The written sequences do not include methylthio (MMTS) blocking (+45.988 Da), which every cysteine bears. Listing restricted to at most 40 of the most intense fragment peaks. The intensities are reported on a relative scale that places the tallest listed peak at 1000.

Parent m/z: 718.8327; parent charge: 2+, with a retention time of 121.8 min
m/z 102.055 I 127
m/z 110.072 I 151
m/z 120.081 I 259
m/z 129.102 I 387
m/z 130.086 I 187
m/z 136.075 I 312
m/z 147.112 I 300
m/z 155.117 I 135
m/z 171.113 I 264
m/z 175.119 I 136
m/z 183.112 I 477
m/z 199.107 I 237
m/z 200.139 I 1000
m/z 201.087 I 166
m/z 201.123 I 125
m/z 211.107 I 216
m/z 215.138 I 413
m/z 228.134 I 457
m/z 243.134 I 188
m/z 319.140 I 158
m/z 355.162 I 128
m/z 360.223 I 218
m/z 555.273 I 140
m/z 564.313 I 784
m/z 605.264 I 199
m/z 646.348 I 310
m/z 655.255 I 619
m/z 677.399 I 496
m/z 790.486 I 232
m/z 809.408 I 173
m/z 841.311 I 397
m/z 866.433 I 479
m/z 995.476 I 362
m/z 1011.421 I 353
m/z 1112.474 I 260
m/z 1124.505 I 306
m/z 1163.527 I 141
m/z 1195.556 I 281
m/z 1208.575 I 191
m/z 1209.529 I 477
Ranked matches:
1) NLPTGLGEPCFDK [99%]
PTMs: only the fixed ones
Formula: C62H97N15O20S2
Monoisotopic mass: 1435.6476 Da
Mass error: +2.3 ppm
Intensity explained: 44%
Bonds covered: 6 of 12
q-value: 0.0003
Protein: Chorismate synthase ARO2 (ARO2, P28777)
Observed mass: 1435.651 Da
Residues the ladder does not order: N1-L2, G5-L6, G7-E8, P9-D12
Interpreted peaks:
* 147.112 = y1 +K
* 655.255 = y5
* 841.311 = y7 +GE
* 1011.421 = y9 +GL
* 1112.474 = y10 +T
* 1209.529 = y11 +P
* 605.264 = y11^2
* 228.134 = b2 +NL
* 129.102 = y1-H2O
* 130.086 = y1-NH3
* 211.107 = b2-NH3
* 200.139 = a2
* 555.273 = int(PTGLGE)
* 102.055 = immonium E
* 120.081 = immonium F

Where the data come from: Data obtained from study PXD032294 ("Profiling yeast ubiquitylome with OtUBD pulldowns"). The material is from Saccharomyces cerevisiae. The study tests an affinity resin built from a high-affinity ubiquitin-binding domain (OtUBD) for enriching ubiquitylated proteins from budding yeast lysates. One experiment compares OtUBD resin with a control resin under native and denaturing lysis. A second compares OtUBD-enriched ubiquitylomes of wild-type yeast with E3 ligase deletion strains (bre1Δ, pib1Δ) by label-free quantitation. Experimental condition: material: whole cell lysate, affinity pulldown eluate; medium: YPD; time: mid-exponential phase. Proteins were digested with trypsin. Spectra from Q Exactive.